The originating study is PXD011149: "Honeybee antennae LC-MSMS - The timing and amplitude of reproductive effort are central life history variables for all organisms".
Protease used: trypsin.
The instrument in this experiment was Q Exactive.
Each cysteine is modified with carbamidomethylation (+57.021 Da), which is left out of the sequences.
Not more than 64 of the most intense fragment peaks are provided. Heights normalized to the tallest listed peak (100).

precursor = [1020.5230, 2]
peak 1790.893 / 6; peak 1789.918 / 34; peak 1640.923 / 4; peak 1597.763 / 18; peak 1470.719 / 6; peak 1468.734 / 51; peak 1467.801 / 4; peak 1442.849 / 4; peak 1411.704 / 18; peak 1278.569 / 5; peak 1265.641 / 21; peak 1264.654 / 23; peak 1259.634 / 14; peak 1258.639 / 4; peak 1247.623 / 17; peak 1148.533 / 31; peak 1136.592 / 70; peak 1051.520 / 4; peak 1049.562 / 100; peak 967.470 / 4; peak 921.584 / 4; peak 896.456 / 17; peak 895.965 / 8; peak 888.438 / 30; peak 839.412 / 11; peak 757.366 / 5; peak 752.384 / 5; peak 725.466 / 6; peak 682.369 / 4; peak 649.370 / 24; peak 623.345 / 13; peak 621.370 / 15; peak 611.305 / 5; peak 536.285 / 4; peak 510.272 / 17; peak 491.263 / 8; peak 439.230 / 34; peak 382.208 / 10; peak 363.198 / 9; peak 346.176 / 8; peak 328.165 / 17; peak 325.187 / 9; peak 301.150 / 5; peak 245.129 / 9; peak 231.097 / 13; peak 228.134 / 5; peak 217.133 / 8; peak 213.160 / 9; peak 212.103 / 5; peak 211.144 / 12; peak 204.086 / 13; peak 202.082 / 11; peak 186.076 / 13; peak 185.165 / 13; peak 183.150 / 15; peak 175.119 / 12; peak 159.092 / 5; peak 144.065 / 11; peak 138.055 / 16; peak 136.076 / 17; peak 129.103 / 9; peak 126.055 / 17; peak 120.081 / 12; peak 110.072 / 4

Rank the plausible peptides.
1) LVTEEGFQSPLSEIFSTR (confident, 99%)

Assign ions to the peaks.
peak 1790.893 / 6 unassigned; peak 1789.918 / 34 unassigned; peak 1640.923 / 4 unassigned; peak 1597.763 / 18 y14; peak 1470.719 / 6 unassigned; peak 1468.734 / 51 y13; peak 1467.801 / 4 unassigned; peak 1442.849 / 4 unassigned; peak 1411.704 / 18 y12; peak 1278.569 / 5 unassigned; peak 1265.641 / 21 unassigned; peak 1264.654 / 23 y11; peak 1259.634 / 14 unassigned; peak 1258.639 / 4 unassigned; peak 1247.623 / 17 y11-NH3; peak 1148.533 / 31 unassigned; peak 1136.592 / 70 y10; peak 1051.520 / 4 unassigned; peak 1049.562 / 100 y9; peak 967.470 / 4 unassigned; peak 921.584 / 4 unassigned; peak 896.456 / 17 unassigned; peak 895.965 / 8 unassigned; peak 888.438 / 30 unassigned; peak 839.412 / 11 y7; peak 757.366 / 5 unassigned; peak 752.384 / 5 y6; peak 725.466 / 6 unassigned; peak 682.369 / 4 unassigned; peak 649.370 / 24 unassigned; peak 623.345 / 13 y5; peak 621.370 / 15 unassigned; peak 611.305 / 5 b6-H2O; peak 536.285 / 4 unassigned; peak 510.272 / 17 y4; peak 491.263 / 8 unassigned; peak 439.230 / 34 unassigned; peak 382.208 / 10 unassigned; peak 363.198 / 9 y3; peak 346.176 / 8 y3-NH3; peak 328.165 / 17 unassigned; peak 325.187 / 9 unassigned; peak 301.150 / 5 unassigned; peak 245.129 / 9 unassigned; peak 231.097 / 13 int(TE); peak 228.134 / 5 unassigned; peak 217.133 / 8 unassigned; peak 213.160 / 9 b2; peak 212.103 / 5 unassigned; peak 211.144 / 12 int(PL); peak 204.086 / 13 unassigned; peak 202.082 / 11 unassigned; peak 186.076 / 13 unassigned; peak 185.165 / 13 a2; peak 183.150 / 15 int(PL-CO); peak 175.119 / 12 y1; peak 159.092 / 5 unassigned; peak 144.065 / 11 unassigned; peak 138.055 / 16 unassigned; peak 136.076 / 17 unassigned; peak 129.103 / 9 unassigned; peak 126.055 / 17 unassigned; peak 120.081 / 12 immonium F; peak 110.072 / 4 unassigned

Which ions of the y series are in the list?
y1, y3, y4, y5, y6, y7, y9, y10, y11, y12, y13 and y14.

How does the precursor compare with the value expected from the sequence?
Against the calculated m/z of 1020.5178, the error is +5.1 ppm.

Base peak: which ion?
The peak at m/z 1049.562 is y9: the last 9 residues (PLSEIFSTR), charge 1+.